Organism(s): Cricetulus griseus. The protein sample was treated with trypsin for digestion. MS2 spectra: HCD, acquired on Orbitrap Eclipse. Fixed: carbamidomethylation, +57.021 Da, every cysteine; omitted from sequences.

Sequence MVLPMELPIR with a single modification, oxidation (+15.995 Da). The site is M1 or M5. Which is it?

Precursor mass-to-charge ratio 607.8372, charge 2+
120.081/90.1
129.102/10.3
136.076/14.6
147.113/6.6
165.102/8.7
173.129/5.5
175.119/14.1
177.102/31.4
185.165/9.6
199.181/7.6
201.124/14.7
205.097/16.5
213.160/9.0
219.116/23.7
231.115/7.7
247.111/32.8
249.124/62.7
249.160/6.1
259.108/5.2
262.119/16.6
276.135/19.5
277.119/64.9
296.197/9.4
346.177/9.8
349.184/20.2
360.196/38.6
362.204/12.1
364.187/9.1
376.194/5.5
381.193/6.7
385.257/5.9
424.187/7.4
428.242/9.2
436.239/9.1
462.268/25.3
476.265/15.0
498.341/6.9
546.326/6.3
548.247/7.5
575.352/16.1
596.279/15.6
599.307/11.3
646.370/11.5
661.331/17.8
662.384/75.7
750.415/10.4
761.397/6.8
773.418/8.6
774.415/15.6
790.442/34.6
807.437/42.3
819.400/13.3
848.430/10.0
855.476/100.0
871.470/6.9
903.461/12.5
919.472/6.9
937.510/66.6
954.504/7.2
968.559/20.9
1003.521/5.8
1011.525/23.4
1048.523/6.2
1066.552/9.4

The site is M1, and the peptide is written M(ox)VLPMELPIR. Ion evidence (b2 at 247.111, b3 at 360.196 and y7 at 855.476) fits M1, not M5.

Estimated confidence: very strong
Peaks accounted for: y1 (175.119) | a2 (219.116) | b2 (247.111) | b3-64 (296.197) | b3 (360.196) | y3 (385.257) | y7^2 (428.242) | y4 (498.341) | y7 (855.476) | y8 (968.559)
Further peaks fit a co-eluting peptide: GFGFGGFAISAGK (2+), giving y1 (147.113) | b2 (205.097) | b3 (262.119) | y4 (362.204) | y6 (546.326) | y8 (750.415) | y9 (807.437) | y10 (954.504) | y11 (1011.525)